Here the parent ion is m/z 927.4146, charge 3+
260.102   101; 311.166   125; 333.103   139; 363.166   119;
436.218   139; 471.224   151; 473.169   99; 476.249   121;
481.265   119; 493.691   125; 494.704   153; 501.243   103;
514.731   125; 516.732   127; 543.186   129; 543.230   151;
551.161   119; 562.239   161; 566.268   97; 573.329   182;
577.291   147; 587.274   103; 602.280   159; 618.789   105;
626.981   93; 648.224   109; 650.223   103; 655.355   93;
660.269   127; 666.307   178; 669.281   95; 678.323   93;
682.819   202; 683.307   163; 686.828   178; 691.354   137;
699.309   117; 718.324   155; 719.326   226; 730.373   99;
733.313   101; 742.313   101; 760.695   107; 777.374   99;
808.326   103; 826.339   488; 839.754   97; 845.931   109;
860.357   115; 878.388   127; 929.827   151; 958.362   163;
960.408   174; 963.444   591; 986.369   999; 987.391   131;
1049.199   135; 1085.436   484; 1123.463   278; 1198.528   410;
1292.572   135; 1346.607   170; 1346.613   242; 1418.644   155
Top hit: AQYITDGDVC[Carbamidomethyl]IQAFLVC[Carbamidomethyl]C[Carbamidomethyl]TEMASK 0.85
Modifications: carbamidomethylation on C10, carbamidomethylation on C17 and carbamidomethylation on C18; Chemical formula: C117H186N30O40S4; Calculated mass: 2779.2325 Da; Share of listed intensity explained: 44%; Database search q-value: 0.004; Measured neutral mass: 2779.222 Da; Stretches of unproven order: A1-Y3, D6-V9, I11-F14, T19-E20, M21-K24
Fragment ions:
b3: 363.17
y4: 436.22
b4: 476.25
y8²⁺: 493.69
internal VC[Carbamidomethyl]IQ: 501.24
y9²⁺: 543.23
b5: 577.29
y6: 666.31
y7-H2O: 808.33
y7: 826.34
b9: 963.44
y8: 986.37
y9: 1085.44
b10: 1123.46
y10: 1198.53
b12-H2O: 1346.61
b13-NH3: 1418.64

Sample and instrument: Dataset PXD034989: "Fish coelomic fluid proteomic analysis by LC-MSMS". Peptides were generated by digestion with trypsin. Note that the instrument was timsTOF Pro.